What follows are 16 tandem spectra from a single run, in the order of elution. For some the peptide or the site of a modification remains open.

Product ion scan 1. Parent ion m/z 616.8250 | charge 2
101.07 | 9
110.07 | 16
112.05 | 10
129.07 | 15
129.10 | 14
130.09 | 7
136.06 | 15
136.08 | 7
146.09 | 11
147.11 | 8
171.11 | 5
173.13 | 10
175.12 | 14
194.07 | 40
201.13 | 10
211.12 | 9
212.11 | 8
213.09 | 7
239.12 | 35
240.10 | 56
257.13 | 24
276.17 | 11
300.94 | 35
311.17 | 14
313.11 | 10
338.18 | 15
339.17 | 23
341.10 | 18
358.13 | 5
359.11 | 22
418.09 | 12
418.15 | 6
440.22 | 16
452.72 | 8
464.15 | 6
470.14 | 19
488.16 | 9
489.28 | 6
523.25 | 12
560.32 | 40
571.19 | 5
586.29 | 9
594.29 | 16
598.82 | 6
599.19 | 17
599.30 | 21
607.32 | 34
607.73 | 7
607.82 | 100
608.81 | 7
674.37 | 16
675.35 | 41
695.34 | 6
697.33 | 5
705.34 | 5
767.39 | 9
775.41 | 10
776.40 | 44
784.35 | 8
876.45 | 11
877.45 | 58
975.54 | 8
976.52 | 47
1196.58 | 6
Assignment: QQVTTN(deam)GQVTR
Estimated confidence: strong, 95%
Other possibilities: none
Chemical formula: C49H85N17O20
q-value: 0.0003
Measured neutral mass: 1231.635 Da
Fragment ions: 101.07 (a1), 173.13 (int(VT-CO)), 175.12 (y1), 201.13 (int(VT)), 239.12 (b2-H2O), 240.10 (b2-NH3), 257.13 (b2), 276.17 (y2), 338.18 (b3-H2O), 339.17 (b3-NH3), 440.22 (b4-NH3), 560.32 (y5), 607.82 (precursor-H2O(2+)), 675.35 (y6), 776.40 (y7), 877.45 (y8), 976.52 (y9)

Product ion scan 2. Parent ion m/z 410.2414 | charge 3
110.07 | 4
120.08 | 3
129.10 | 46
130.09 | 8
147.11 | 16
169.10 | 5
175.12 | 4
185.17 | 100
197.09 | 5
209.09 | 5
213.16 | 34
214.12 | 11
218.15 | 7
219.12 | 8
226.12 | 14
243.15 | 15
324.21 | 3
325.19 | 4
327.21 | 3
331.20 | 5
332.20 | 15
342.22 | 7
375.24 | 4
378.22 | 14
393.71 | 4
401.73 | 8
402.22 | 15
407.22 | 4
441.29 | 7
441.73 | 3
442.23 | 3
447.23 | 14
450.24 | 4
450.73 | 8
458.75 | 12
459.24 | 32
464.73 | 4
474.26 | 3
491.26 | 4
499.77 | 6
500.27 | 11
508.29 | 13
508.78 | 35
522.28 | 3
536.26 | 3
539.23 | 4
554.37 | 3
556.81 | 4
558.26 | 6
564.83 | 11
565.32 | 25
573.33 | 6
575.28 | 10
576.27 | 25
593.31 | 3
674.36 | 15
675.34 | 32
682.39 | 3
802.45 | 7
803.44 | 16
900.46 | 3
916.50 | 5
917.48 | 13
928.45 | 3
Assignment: VLVNKVEN(deam)NAK
Estimated confidence: strong, 95%
Other possibilities: none
Chemical formula: C53H93N15O18
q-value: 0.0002
Measured neutral mass: 1227.702 Da
Fragment ions: 129.10 (y1-H2O), 130.09 (y1-NH3), 147.11 (y1), 185.17 (a2), 213.16 (b2), 214.12 (int(VN)), 218.15 (y2), 243.15 (int(NK)), 327.21 (int(LVN)), 332.20 (y3), 342.22 (int(VNK)), 393.71 (y7-NH3(2+)), 402.22 (y7(2+)), 441.29 (int(VNKV)), 447.23 (y4), 450.24 (y8-H2O(2+)), 450.73 (y8-NH3(2+)), 459.24 (y8(2+)), 499.77 (y9-H2O(2+)), 500.27 (y9-NH3(2+)), 508.78 (y9(2+)), 554.37 (b5), 556.81 (y10-NH3(2+)), 558.26 (y5-H2O), 565.32 (y10(2+)), 576.27 (y5), 675.34 (y6), 803.44 (y7), 900.46 (y8-NH3), 917.48 (y8)

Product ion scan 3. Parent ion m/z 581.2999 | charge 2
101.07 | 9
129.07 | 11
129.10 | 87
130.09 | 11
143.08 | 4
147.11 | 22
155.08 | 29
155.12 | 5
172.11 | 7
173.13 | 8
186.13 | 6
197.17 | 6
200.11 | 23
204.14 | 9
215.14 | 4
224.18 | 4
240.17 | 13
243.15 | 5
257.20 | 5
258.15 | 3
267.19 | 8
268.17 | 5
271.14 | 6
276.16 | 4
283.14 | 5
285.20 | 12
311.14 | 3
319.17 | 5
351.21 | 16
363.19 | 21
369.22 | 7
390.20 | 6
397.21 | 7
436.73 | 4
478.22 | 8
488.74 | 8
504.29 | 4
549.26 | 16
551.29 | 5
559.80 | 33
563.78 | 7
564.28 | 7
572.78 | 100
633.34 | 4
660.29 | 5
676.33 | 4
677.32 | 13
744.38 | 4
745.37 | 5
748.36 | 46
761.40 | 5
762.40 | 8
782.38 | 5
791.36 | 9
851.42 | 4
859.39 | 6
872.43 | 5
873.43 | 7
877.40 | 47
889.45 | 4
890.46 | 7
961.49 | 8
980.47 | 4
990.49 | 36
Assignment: (carb)-KIEAQADSEK
Estimated confidence: strong, 90%
Other possibilities: none
Chemical formula: C47H80N14O20
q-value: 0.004
Organism: Leuconostoc gelidum
Measured neutral mass: 1160.585 Da
Fragment ions: 101.07 (immonium Q), 129.10 (y1-H2O), 130.09 (y1-NH3), 147.11 (y1), 172.11 (b1), 200.11 (int(AQ)), 257.20 (a2), 258.15 (y2-H2O), 267.19 (b2-H2O), 268.17 (b2-NH3), 271.14 (int(AQA)), 276.16 (y2), 285.20 (b2), 363.19 (y3), 397.21 (b3-NH3), 478.22 (y4), 549.26 (y5), 572.78 (precursor-NH3(2+)), 660.29 (y6-NH3), 677.32 (y6), 748.36 (y7), 782.38 (b7-NH3), 859.39 (y8-H2O), 877.40 (y8), 990.49 (y9)

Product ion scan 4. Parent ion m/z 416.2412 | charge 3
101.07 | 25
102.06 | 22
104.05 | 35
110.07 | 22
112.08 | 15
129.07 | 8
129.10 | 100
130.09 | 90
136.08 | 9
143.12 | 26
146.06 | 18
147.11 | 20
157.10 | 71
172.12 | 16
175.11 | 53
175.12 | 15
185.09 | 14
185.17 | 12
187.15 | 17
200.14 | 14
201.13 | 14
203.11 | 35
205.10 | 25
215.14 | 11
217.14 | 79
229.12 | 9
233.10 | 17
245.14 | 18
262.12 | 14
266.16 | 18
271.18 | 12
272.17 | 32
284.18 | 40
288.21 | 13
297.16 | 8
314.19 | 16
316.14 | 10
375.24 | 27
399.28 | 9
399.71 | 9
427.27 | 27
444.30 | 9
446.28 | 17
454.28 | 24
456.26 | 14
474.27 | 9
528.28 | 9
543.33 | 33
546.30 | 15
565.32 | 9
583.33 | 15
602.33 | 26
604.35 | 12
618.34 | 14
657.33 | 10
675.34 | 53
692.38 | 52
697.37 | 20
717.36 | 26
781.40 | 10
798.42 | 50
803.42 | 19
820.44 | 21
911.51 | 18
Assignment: KGAGIQAT(-h2o)YTVR
Estimated confidence: very weak, 35%
Other possibilities: something unlisted - moderate, 65%
Measured neutral mass: 1245.702 Da
Fragment ions: 101.07 (immonium Q), 136.08 (immonium Y), 175.12 (y1), 297.16 (b4-NH3), 314.19 (b4), 375.24 (y3), 427.27 (b5), 528.28 (b11-NH3(2+)), 692.38 (y6), 803.42 (y7-NH3), 820.44 (y7)

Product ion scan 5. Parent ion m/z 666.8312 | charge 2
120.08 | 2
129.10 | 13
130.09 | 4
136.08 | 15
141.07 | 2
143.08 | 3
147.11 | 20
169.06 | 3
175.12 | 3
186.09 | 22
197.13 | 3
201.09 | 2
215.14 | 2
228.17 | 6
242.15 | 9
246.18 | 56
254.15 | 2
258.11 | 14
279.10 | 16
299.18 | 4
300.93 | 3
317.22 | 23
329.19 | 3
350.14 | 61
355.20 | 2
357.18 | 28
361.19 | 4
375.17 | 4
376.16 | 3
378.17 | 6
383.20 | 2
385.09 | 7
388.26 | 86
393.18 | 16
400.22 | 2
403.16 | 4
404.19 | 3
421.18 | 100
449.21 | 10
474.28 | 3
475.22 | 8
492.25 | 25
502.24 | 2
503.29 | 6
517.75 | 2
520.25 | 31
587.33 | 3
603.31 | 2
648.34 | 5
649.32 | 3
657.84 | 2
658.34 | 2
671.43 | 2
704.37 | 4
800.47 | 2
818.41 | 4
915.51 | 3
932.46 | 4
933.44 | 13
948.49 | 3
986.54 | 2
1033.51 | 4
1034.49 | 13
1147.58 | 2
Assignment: ANLTN(deam)NTELGER
Estimated confidence: strong, 90%
Other possibilities: none
Chemical formula: C53H89N17O23
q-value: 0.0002
Measured neutral mass: 1331.648 Da
Fragment ions: 169.06 (b2-NH3), 175.12 (y1), 186.09 (b2), 299.18 (b3), 361.19 (y3), 383.20 (b4-NH3), 400.22 (b4), 517.75 (y9(2+)), 603.31 (y5), 704.37 (y6), 818.41 (y7), 933.44 (y8), 1034.49 (y9), 1147.58 (y10)

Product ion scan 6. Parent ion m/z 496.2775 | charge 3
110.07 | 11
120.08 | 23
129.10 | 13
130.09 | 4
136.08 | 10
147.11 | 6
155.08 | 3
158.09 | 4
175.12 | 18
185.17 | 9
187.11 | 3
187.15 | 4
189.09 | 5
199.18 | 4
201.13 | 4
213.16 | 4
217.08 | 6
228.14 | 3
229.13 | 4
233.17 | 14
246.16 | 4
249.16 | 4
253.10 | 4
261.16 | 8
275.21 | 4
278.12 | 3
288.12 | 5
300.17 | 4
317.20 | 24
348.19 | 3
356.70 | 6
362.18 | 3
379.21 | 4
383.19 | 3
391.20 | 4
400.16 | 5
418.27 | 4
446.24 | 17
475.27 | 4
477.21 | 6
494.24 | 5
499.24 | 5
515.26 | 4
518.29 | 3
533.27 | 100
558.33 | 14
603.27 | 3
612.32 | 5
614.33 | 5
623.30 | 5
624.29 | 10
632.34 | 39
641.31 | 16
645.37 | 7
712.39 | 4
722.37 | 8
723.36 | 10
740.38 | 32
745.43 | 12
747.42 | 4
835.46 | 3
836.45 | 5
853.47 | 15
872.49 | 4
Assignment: QLHDFVLVSEAAR selected as M+2
Estimated confidence: very strong, 99%
Other possibilities: none
Chemical formula: C66H105N19O20
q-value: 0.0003
Organism: Leuconostoc gelidum
Measured neutral mass: 1485.811 Da (M+2 peak)
Fragment ions: 110.07 (immonium H), 120.08 (immonium F), 158.09 (y1-NH3), 175.12 (y1), 185.17 (int(VL-CO)), 187.11 (int(VS)), 189.09 (int(SE-CO)), 213.16 (int(VL)), 217.08 (int(SE)), 229.13 (y2-NH3), 246.16 (y2), 253.10 (int(HD)), 288.12 (int(SEA)), 300.17 (y3-NH3), 317.20 (y3), 362.18 (b3-NH3), 379.21 (b3), 400.16 (int(HDF)), 446.24 (y4), 494.24 (b4), 499.24 (int(HDFV)), 515.26 (y5-H2O), 533.27 (y5), 614.33 (y6-H2O), 623.30 (b5-H2O), 624.29 (b5-NH3), 632.34 (y6), 641.31 (b5), 712.39 (a6), 722.37 (b6-H2O), 723.36 (b6-NH3), 740.38 (b6), 745.43 (y7), 835.46 (b7-H2O), 853.47 (b7)

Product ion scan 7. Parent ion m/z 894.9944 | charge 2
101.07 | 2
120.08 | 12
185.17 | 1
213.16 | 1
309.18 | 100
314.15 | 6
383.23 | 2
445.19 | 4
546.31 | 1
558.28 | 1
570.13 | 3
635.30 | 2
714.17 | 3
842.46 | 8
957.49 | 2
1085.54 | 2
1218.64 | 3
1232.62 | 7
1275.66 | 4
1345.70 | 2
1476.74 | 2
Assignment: IVSTLGPSSSD(cam)VETIVK
Estimated confidence: very weak, 15%
Other possibilities: IVSTLGPSSSDVE(cam)TIVK - very weak, 15%; something unlisted - moderate, 70%
Measured neutral mass: 1787.974 Da
Fragment ions for the first candidate: 185.17 (a2), 213.16 (b2), 383.23 (b4-H2O), 842.46 (b9), 1218.64 (y11), 1275.66 (y12)

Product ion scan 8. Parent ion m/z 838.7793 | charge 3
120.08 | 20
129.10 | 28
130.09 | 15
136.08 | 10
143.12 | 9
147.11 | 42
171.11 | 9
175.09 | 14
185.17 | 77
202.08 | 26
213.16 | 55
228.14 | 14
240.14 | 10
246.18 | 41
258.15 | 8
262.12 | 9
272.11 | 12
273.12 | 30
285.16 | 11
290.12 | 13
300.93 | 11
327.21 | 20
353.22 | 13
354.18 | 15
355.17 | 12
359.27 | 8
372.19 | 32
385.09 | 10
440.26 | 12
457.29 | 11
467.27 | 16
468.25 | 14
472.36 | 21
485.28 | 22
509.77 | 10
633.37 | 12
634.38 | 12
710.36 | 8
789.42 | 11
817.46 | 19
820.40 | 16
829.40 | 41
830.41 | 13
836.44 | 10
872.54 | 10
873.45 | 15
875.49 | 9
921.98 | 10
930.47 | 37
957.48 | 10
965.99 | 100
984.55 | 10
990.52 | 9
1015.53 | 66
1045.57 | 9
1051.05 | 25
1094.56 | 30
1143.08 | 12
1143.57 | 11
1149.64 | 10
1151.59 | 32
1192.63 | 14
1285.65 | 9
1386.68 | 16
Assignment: VLNSAVANAEN(-nh3)NFSLDREDLIVK
Estimated confidence: very weak, 35%
Other possibilities: VLNSAVANAENN(-nh3)FSLDREDLIVK - very weak, 35%; something unlisted - very weak, 30%
Measured neutral mass: 2513.316 Da
Fragment ions for the first candidate: 120.08 (immonium F), 129.10 (y1-H2O), 130.09 (y1-NH3), 143.12 (int(AV-CO)), 147.11 (y1), 171.11 (int(AV)), 185.17 (a2), 202.08 (int(NS)), 213.16 (b2), 228.14 (int(LN)), 240.14 (int(SAV-H2O)), 246.18 (y2), 258.15 (int(SAV)), 262.12 (int(NF)), 273.12 (int(NSA)), 285.16 (int(VAN)), 327.21 (b3), 359.27 (y3), 372.19 (int(NSAV)), 467.27 (b5-H2O), 468.25 (b5-NH3), 472.36 (y4), 485.28 (b5), 872.54 (y7), 873.45 (y15(2+)), 930.47 (y16(2+)), 957.48 (y17-NH3(2+)), 965.99 (y17(2+)), 1015.53 (y18(2+)), 1051.05 (y19(2+)), 1094.56 (y20(2+)), 1151.59 (y21(2+))

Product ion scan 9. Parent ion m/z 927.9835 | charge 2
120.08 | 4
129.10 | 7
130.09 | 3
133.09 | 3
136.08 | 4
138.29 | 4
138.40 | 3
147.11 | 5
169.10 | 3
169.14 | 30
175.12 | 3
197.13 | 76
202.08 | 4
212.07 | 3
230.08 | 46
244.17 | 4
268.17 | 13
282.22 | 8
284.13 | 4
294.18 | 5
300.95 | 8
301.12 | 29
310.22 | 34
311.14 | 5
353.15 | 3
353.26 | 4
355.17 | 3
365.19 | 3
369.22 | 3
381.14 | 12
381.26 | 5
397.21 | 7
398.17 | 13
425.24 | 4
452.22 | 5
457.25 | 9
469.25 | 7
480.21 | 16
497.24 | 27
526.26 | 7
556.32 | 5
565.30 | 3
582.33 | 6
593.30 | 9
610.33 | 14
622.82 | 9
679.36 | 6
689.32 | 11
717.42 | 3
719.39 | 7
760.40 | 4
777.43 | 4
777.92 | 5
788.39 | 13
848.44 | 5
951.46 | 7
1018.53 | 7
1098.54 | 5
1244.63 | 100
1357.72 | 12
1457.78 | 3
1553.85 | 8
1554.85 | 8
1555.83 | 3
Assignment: DNAPVIPEGIEYVYFK selected as M+1
Estimated confidence: very strong, 99%
Other possibilities: none
Chemical formula: C88H128N18O26
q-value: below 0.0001
Measured neutral mass: 1853.952 Da (M+1 peak)
Fragment ions: 120.08 (immonium F), 129.10 (y1-H2O), 130.09 (y1-NH3), 136.08 (immonium Y), 147.11 (y1), 169.10 (int(AP)), 169.14 (int(PV-CO)), 197.13 (int(PV)), 202.08 (a2), 212.07 (b2-H2O), 230.08 (b2), 268.17 (int(APV)), 284.13 (int(PEG)), 294.18 (y2), 301.12 (b3), 310.22 (int(PVI)), 311.14 (int(YF)), 381.14 (b4-NH3), 381.26 (int(APVI)), 397.21 (int(IPEG)), 398.17 (b4), 457.25 (y3), 469.25 (a5), 480.21 (b5-NH3), 497.24 (b5), 526.26 (int(PEGIE)), 556.32 (y4), 582.33 (a6), 593.30 (b6-NH3), 610.33 (b6), 622.82 (y10(2+)), 679.36 (y11(2+)), 689.32 (int(PEGIEY)), 719.39 (y5), 777.43 (y13(2+)), 848.44 (y6), 1018.53 (y8), 1244.63 (y10), 1357.72 (y11), 1553.85 (y13), 1554.85 (y13 iso1)

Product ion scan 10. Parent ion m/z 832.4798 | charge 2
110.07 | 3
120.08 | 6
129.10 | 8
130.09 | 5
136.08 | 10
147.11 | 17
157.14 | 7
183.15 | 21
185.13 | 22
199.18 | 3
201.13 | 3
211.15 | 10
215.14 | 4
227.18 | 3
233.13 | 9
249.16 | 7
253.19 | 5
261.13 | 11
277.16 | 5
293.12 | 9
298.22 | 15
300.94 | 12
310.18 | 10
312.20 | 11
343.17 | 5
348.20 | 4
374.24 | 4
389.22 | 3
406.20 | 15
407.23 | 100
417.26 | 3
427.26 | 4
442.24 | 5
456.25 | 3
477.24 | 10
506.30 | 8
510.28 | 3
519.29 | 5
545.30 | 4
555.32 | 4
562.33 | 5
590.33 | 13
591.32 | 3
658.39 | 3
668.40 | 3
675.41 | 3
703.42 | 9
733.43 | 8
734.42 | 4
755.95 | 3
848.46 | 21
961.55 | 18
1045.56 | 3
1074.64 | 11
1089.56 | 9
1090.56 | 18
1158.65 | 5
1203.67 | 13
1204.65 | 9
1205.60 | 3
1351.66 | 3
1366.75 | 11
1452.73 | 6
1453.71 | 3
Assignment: LAIYELLNN(deam)LVPYK
Estimated confidence: weak, 55%
Other possibilities: LAIYELLN(deam)NLVPYK - weak, 45%
Measured neutral mass: 1662.945 Da
Fragment ions for the first candidate: 129.10 (y1-H2O), 130.09 (y1-NH3), 136.08 (immonium Y), 147.11 (y1), 157.14 (a2), 185.13 (b2), 199.18 (int(LL-CO)), 227.18 (int(LL)), 233.13 (int(PY-CO)), 249.16 (int(IY-CO)), 261.13 (int(PY)), 277.16 (int(IY)), 293.12 (int(YE)), 298.22 (b3), 310.18 (y2), 343.17 (int(LNN(deam))), 348.20 (int(AIY)), 389.22 (y3-H2O), 406.20 (int(IYE)), 407.23 (y3), 442.24 (int(NN(deam)LV)), 456.25 (int(LLNN(deam))), 477.24 (int(AIYE)), 506.30 (y4), 519.29 (int(IYEL)), 562.33 (a5), 590.33 (b5), 675.41 (a6), 703.42 (b6), 734.42 (y6), 848.46 (y7), 961.55 (y8), 1045.56 (b9), 1074.64 (y9), 1158.65 (b10), 1203.67 (y10), 1366.75 (y11)

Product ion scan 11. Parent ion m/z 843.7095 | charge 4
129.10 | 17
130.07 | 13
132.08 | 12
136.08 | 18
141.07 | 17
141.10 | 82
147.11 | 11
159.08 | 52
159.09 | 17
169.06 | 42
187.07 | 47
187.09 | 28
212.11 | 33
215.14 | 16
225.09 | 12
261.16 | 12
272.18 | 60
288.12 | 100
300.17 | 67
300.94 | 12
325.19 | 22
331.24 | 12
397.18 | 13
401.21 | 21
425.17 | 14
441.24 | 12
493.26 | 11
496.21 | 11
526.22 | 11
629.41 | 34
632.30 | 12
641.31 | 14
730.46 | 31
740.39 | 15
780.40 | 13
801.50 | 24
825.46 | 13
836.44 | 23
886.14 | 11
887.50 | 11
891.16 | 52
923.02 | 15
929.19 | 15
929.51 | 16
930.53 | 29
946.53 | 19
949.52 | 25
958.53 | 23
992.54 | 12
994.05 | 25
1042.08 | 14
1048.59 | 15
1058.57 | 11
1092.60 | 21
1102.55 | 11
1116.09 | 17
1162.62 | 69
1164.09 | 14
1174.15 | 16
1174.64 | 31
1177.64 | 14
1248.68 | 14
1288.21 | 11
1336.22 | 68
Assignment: LWSAEIPNLYTVQIILHDDKQIYQVENK selected as M+1
Estimated confidence: strong, 90%
Other possibilities: none
Chemical formula: C155H240N38O46
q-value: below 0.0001
Organism: Leuconostoc gelidum
Measured neutral mass: 3370.809 Da (M+1 peak)
Fragment ions: 129.10 (y1-H2O), 136.08 (immonium Y), 147.11 (y1), 159.09 (immonium W), 187.09 (y3-NH3(2+)), 261.16 (y2), 272.18 (a2), 288.12 (int(SAE)), 300.17 (b2), 325.19 (int(IPN)), 401.21 (int(SAEI)), 780.40 (y6), 891.16 (y22(3+)), 992.54 (y16(2+)), 1042.08 (y17(2+)), 1092.60 (y18(2+)), 1336.22 (y22(2+))

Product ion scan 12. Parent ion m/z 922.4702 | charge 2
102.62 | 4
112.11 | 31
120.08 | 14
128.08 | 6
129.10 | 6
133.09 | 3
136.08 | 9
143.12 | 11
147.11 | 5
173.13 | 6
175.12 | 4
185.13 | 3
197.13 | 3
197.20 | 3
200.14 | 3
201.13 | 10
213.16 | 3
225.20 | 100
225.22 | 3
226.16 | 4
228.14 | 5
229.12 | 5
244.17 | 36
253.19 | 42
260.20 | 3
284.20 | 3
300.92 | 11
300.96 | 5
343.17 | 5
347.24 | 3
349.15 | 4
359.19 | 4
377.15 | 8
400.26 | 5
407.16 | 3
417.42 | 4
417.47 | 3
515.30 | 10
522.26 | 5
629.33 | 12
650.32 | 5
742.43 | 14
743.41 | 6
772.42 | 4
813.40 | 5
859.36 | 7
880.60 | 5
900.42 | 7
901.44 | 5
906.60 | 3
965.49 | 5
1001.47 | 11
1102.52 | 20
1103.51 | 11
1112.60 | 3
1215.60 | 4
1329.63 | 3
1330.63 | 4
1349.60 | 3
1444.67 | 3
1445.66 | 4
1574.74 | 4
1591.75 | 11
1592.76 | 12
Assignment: (+26)-LIFDNLTTSYQYDPK
Estimated confidence: strong, 90%
Other possibilities: none
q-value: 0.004
Organism: Leuconostoc gelidum
Measured neutral mass: 1842.926 Da
Fragment ions: 112.11 (a1), 120.08 (immonium F), 129.10 (y1-H2O), 136.08 (immonium Y), 147.11 (y1), 200.14 (int(NL-CO)), 225.20 (a2), 226.16 (y2-H2O), 228.14 (int(NL)), 244.17 (y2), 253.19 (b2), 343.17 (int(DNL)), 359.19 (y3), 377.15 (int(FDN)), 400.26 (b3), 407.16 (int(QYD)), 515.30 (b4), 522.26 (y4), 629.33 (b5), 650.32 (y5), 742.43 (b6), 813.40 (y6), 900.42 (y7), 1001.47 (y8), 1102.52 (y9), 1215.60 (y10), 1329.63 (y11), 1330.63 (y11 iso1), 1444.67 (y12), 1445.66 (y12 iso1), 1574.74 (y13-NH3), 1591.75 (y13), 1592.76 (y13 iso1)

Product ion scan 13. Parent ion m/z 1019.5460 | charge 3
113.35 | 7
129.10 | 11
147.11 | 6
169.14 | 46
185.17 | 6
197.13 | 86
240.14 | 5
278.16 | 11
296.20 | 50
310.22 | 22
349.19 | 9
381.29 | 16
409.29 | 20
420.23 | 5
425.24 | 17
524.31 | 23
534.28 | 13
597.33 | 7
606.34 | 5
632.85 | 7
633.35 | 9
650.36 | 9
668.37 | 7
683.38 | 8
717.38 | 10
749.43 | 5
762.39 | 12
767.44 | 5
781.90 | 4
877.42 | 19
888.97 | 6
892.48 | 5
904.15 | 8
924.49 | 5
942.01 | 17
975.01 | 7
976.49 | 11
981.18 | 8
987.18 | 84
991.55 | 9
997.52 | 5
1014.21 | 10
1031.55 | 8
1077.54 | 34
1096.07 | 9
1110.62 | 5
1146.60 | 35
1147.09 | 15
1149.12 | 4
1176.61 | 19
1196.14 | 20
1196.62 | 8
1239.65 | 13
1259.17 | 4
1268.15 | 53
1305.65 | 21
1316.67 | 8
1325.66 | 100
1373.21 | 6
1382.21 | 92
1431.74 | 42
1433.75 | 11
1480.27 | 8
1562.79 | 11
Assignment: unknown
Measured neutral mass: 3055.616 Da

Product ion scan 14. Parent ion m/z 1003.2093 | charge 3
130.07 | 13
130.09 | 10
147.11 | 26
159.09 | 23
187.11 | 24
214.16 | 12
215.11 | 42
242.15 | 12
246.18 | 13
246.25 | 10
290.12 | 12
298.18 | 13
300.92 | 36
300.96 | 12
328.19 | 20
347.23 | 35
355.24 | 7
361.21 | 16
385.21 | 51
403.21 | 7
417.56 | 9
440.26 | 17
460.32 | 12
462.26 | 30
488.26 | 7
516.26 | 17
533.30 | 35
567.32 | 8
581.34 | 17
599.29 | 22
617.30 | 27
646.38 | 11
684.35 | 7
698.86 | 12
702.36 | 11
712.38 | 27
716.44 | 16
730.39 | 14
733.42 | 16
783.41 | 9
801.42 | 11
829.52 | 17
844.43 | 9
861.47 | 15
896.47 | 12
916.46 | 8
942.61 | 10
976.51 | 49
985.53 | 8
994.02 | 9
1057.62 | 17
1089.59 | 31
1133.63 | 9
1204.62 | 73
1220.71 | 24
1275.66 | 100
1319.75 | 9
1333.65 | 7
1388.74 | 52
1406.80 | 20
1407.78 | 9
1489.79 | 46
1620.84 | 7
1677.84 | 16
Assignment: QILSDKEIEGAETWSVYDLLQQISLK selected as M+1
Estimated confidence: strong, 90%
Other possibilities: none
Chemical formula: C135H216N32O45
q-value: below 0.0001
Organism: Leuconostoc gelidum
Measured neutral mass: 3006.606 Da (M+1 peak)
Fragment ions: 130.09 (y1-NH3), 147.11 (y1), 159.09 (immonium W), 214.16 (a2), 242.15 (b2), 347.23 (y3), 355.24 (b3), 460.32 (y4), 698.86 (b13-H2O(2+)), 716.44 (y6), 829.52 (y7), 844.43 (b15(2+)), 942.61 (y8), 1220.71 (y10), 1406.80 (y12)

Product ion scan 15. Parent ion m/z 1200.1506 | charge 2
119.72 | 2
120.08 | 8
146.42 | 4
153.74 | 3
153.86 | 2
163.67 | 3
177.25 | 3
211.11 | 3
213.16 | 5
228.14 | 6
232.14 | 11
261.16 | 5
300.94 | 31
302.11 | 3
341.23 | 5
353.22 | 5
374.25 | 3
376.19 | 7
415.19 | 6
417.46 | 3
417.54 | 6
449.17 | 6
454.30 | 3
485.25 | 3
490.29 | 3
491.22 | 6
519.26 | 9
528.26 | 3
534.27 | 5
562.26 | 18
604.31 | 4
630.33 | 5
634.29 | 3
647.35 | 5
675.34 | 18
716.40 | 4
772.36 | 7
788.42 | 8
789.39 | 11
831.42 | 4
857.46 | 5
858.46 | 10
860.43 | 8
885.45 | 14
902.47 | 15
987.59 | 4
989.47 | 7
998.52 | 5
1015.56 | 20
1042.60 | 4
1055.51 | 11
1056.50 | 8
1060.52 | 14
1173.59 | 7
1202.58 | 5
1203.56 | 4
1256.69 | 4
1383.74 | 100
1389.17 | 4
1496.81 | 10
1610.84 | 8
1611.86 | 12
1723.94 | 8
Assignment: LADDFILNIPIIAEANGVATDGR selected as M+1
Estimated confidence: very strong, 99%
Other possibilities: none
Chemical formula: C106H172N28O35
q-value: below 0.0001
Measured neutral mass: 2398.287 Da (M+1 peak)
Fragment ions: 120.08 (immonium F), 228.14 (int(LN)), 232.14 (y2), 261.16 (int(FI)), 374.25 (int(FIL)), 415.19 (b4), 449.17 (int(ADDF)), 454.30 (int(ILNI)), 491.22 (int(DDFI)), 519.26 (y5), 562.26 (b5), 647.35 (a6), 675.34 (b6), 772.36 (y8-NH3), 788.42 (b7), 789.39 (y8), 860.43 (y9), 885.45 (b8-NH3), 902.47 (b8), 989.47 (y10), 998.52 (b9-NH3), 1015.56 (b9), 1060.52 (y11), 1173.59 (y12), 1383.74 (y14), 1496.81 (y15), 1723.94 (b16)

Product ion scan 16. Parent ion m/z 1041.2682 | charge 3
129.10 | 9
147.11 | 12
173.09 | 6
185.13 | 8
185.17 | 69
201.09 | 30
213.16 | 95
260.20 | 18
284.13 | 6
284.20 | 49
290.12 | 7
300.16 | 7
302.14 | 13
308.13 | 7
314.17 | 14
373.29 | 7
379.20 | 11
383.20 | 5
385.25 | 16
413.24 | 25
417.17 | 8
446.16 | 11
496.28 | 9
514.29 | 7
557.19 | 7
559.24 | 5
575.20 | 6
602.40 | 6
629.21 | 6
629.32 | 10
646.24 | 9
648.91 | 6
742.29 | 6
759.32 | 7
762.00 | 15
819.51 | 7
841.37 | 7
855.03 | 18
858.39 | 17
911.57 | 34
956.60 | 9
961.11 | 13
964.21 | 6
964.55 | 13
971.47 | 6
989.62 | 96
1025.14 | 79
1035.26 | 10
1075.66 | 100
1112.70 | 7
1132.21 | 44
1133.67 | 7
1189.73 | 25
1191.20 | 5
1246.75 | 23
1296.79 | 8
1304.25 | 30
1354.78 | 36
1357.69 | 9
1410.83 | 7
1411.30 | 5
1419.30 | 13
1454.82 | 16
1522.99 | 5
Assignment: VLAETDNDLTAGVIADILAIRPASVTQIIK selected as M+1
Estimated confidence: very strong, 99%
Other possibilities: none
Chemical formula: C138H238N36O45
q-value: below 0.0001
Measured neutral mass: 3120.783 Da (M+1 peak)
Fragment ions: 129.10 (y1-H2O), 147.11 (y1), 173.09 (int(TA)), 185.13 (int(LA)), 185.17 (a2), 201.09 (int(AE)), 213.16 (b2), 260.20 (y2), 284.13 (int(AET-H2O)), 284.20 (b3), 300.16 (int(IAD)), 302.14 (int(AET)), 314.17 (int(LAE)), 373.29 (y3), 385.25 (a4), 413.24 (b4), 417.17 (int(AETD)), 446.16 (int(TDND)), 496.28 (b5-H2O), 514.29 (b5), 602.40 (y5), 629.32 (b6), 648.91 (y12(2+)), 762.00 (y14(2+)), 819.51 (y15(2+)), 841.37 (b8-NH3), 855.03 (y16(2+)), 858.39 (b8), 911.57 (y17(2+)), 961.11 (y18(2+)), 971.47 (b9), 989.62 (y19(2+)), 1025.14 (y20(2+)), 1035.26 (precursor-NH3(3+)), 1075.66 (y21(2+)), 1132.21 (y22(2+)), 1189.73 (y23(2+)), 1246.75 (y24(2+)), 1304.25 (y25(2+)), 1354.78 (y26(2+)), 1419.30 (y27(2+)), 1454.82 (y28(2+)), 1522.99 (y14)

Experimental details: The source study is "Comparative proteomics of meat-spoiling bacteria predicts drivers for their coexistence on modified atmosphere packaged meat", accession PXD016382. Recorded for this sample: material: bacterial cells; medium: meat simulation medium; time: exponential growth phase. Enzymatic digestion was performed using trypsin. Precursors were fragmented using HCD; instrument: Q Exactive HF-X.